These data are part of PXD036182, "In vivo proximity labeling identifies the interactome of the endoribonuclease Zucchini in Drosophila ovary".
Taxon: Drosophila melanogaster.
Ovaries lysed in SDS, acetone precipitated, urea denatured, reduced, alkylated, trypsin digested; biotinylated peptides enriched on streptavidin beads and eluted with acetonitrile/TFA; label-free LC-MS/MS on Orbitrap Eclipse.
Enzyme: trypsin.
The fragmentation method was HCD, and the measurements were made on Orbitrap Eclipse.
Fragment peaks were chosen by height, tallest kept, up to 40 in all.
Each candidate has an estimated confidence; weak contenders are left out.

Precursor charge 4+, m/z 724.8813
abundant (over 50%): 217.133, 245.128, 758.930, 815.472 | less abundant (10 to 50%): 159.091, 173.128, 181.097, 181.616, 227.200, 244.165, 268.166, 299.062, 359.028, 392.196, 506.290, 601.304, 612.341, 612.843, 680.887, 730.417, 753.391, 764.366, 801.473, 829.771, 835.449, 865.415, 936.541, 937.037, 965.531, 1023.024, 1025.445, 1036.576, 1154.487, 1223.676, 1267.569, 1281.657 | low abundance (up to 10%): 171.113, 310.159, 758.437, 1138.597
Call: RYLRSTGAALSIAVGLLEC[+57.0215]TYPNTGGR
Match probability: 0.90
Mods: carbamidomethylation on C19; Share of listed intensity explained: 48%; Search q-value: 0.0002; From protein: Protein transport protein SEC23 (Sec23, A0A0B4K5Z8); Location: 267-293; Order taken from the database: R1-L3, R4-A13, P22-R27
Interpreted peaks:
601.304,y6
764.366,y7 +Y
865.415,y8 +T
1025.445,y9 +C[+57.0215]
1154.487,y10 +E
1267.569,y11 +L
217.133,b3++ +RYL
680.887,b13++
730.417,b14++ +V
758.930,b15++ +G
506.290,b15+++
815.472,b16++ +L
936.541,b18++ +LE
1023.024,y20-H2O++
171.113,internal AV
937.037,b18++ isotope